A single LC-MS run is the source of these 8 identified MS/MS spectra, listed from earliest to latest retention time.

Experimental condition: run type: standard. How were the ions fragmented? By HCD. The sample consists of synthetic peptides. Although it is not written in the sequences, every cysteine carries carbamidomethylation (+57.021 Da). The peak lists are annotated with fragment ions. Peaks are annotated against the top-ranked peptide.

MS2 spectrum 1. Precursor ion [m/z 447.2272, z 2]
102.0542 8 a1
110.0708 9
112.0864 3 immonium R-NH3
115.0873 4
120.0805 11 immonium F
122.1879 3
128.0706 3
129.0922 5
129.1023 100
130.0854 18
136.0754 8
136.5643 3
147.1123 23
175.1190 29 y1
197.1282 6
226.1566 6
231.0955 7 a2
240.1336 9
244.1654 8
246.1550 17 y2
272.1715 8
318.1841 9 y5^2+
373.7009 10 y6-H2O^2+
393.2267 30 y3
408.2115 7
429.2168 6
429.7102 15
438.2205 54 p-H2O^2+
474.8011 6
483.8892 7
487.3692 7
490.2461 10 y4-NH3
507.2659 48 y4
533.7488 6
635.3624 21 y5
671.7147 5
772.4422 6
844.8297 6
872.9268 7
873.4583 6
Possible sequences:
1. EEKNFAR (prob. 0.99)
Share of listed intensity explained: 46% | Cleavages seen: 5 of 6

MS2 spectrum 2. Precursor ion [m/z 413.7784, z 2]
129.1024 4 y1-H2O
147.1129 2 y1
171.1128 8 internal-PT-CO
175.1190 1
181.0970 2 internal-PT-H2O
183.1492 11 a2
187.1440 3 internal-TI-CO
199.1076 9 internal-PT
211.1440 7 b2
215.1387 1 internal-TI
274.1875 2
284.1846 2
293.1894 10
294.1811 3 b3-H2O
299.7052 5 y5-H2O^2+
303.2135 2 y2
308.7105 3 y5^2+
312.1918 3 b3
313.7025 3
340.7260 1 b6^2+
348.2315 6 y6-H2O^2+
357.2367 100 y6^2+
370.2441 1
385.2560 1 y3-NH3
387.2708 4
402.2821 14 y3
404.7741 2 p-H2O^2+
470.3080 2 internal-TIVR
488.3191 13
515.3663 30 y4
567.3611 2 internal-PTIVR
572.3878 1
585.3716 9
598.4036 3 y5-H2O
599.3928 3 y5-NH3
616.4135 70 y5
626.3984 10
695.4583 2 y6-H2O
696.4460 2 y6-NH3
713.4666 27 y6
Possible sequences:
1. LPTIVRK (prob. 0.99)
Share of listed intensity explained: 85% | Cleavages seen: 6 of 6

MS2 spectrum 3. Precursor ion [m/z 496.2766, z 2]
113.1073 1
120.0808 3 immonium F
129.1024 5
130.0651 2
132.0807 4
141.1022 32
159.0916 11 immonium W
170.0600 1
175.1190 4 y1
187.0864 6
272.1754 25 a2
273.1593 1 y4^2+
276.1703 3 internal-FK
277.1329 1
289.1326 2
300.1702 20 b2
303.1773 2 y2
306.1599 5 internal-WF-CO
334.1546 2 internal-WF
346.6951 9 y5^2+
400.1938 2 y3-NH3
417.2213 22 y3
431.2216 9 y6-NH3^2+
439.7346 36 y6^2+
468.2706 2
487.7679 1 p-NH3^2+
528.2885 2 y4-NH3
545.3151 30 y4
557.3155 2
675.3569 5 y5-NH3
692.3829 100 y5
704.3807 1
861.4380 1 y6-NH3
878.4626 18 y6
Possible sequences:
1. IWFKNQR (prob. 0.99)
Share of listed intensity explained: 84% | Cleavages seen: 6 of 6

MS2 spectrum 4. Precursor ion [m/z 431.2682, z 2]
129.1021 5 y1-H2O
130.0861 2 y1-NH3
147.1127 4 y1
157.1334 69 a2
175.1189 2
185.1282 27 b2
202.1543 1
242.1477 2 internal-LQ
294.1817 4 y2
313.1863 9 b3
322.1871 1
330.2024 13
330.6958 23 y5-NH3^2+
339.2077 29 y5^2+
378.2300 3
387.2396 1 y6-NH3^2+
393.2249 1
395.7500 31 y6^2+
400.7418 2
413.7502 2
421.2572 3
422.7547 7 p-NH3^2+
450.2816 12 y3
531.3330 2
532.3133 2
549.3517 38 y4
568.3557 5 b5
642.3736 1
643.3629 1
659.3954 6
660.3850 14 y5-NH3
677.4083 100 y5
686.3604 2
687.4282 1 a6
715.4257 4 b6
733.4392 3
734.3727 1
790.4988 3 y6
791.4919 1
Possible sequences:
1. ALQVRFK (prob. 0.99)
Share of listed intensity explained: 89% | Cleavages seen: 6 of 6

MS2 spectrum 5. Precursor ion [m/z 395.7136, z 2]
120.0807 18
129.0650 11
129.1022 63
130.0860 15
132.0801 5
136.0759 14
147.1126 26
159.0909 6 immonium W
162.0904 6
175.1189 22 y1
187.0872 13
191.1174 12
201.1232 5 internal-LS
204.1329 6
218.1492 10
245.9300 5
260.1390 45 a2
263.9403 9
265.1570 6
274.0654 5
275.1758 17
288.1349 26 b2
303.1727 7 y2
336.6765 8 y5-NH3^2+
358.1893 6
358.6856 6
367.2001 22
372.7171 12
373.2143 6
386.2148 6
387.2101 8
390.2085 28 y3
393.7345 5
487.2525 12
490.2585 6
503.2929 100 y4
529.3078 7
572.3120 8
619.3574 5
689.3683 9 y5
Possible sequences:
1. TWLSQR (prob. 0.98)
Share of listed intensity explained: 42% | Cleavages seen: 5 of 5

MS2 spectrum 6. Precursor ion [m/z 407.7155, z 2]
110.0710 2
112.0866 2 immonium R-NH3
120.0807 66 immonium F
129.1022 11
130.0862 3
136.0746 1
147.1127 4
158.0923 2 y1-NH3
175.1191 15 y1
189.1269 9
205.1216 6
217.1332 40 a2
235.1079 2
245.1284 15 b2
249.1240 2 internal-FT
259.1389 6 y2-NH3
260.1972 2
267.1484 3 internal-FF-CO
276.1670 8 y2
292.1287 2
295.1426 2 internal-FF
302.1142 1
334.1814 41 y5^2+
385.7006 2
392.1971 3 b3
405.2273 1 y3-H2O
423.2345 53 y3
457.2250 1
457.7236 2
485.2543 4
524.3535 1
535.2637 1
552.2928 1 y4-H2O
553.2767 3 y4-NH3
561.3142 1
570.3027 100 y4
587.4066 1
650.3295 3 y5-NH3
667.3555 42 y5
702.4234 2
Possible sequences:
1. FPFFTR (prob. 0.99)
Share of listed intensity explained: 87% | Cleavages seen: 5 of 5

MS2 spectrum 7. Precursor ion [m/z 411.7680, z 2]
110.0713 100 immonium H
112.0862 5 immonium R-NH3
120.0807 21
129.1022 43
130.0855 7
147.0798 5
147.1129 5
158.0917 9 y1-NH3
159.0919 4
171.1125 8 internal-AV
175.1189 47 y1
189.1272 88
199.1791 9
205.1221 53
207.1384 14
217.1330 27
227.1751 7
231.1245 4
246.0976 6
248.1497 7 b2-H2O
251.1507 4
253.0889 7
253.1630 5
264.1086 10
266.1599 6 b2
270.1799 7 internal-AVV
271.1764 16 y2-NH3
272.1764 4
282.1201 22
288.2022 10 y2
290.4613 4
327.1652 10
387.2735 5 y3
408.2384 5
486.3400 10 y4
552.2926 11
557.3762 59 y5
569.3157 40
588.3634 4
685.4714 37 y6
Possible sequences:
1. HKAVVLR (prob. 0.99)
Share of listed intensity explained: 44% | Cleavages seen: 6 of 6

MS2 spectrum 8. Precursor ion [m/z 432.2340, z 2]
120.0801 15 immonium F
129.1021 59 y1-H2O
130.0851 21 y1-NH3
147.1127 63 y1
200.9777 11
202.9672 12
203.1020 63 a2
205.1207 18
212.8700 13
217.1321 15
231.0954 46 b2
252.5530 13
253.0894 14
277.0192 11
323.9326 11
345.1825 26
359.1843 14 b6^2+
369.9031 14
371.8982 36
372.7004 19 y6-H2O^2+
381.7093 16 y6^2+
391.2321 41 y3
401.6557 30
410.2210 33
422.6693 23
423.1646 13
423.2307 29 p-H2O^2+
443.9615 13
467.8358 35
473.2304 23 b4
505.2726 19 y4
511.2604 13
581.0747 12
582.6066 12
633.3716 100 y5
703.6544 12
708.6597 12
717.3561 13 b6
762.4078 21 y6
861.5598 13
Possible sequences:
1. TEKNPFK (prob. 0.95)
Share of listed intensity explained: 58% | Cleavages seen: 5 of 6